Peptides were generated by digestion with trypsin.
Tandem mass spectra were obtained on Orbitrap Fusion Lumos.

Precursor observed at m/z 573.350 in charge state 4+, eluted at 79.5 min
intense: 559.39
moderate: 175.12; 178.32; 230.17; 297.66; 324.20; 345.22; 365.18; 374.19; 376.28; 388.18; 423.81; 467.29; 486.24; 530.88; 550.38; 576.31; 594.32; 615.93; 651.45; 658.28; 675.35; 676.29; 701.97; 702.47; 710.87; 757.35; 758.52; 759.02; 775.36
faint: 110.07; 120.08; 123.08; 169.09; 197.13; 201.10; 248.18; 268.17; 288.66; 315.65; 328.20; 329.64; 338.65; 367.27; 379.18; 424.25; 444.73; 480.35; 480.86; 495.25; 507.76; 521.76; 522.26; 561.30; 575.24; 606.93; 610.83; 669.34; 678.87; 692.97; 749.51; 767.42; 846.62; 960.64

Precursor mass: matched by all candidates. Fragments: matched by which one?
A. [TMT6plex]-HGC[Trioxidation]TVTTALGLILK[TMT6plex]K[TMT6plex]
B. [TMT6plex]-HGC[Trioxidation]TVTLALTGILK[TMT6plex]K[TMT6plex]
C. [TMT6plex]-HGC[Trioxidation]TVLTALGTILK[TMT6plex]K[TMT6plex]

C: [TMT6plex]-HGC[Trioxidation]TVLTALGTILK[TMT6plex]K[TMT6plex]. Matching the b and y ions to the spectrum gives 12 for A, 16 for B and 19 for C.

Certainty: 0.90
Explained peaks: {"y1": 376.28, "y2^2": 367.27, "y3": 846.62, "y3^2": 423.81, "y4^2": 480.35, "y5^2": 530.88, "y6^2": 559.39, "y7^2": 615.93, "y8^2": 651.45, "y9^2": 701.97, "y10^2": 758.52, "b2": 424.25, "b3": 575.24, "b4": 676.29, "b4^2": 338.65, "b5": 775.36, "b5^2": 388.18, "b6^2": 444.73, "b7^2": 495.25, "y6-H2O^2": 550.38, "y7-H2O^2": 606.93, "y9-H2O^2": 692.97, "y10-H2O^2": 749.51, "b4-H2O": 658.28, "b4-H2O^2": 329.64, "b5-H2O": 757.35, "b5-H2O^2": 379.18, "b7-H2O^2": 486.24, "b8-H2O^2": 521.76, "imm H": 110.07, "cleaved tag": 230.17, "b8-H2O^2 isotope": 522.26, "y9^2 isotope": 702.47, "y10^2 isotope": 759.02}